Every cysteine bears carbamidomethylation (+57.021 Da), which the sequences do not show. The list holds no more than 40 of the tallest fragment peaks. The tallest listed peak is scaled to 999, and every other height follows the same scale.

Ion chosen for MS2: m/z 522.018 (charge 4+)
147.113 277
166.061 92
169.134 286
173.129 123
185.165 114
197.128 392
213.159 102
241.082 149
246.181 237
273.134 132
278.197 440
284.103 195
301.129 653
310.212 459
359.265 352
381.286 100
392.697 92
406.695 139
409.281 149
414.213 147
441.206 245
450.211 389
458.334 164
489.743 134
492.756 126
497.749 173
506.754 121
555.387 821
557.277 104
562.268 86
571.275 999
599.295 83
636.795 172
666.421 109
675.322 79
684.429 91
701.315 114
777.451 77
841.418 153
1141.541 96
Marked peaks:
147.113,y1
169.134,int(PV-28)
185.165,int(VL-28)
197.128,int(PV)
213.159,int(VL)
246.181,y2
273.134,a2
278.197,y5(2+)
301.129,b2
310.212,int(PVL)
359.265,y3
406.695,b6(2+)
409.281,int(PVLV)
414.213,b3
441.206,b7-18(2+)
450.211,b7(2+)
458.334,y4
497.749,b8-18(2+)
506.754,b8(2+)
555.387,y5
562.268,b9-18(2+)
571.275,b9(2+)
636.795,b10(2+)
666.421,y6-18
675.322,b5
684.429,y6
701.315,b11(2+)
1141.541,b9
Proposed peptide: YHLNFHSIEMEEPVLVK (confident, 99%)
PTMs: none
Monoisotopic mass: 2084.0401 Da
Explained intensity: 84%
Protein match: Proteasome subunit beta (NEMVEDRAFT_v1g101124, A7S1L2)
Protein positions: 58-74
Organism: Nematostella vectensis
Observed mass: 2084.043 Da
Residues the ladder does not order: Y1-H2, N4-F5

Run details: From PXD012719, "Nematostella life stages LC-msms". Source species: Nematostella vectensis. Cleaved with trypsin. Mass spectrometer: Q Exactive. Fragmentation method: HCD.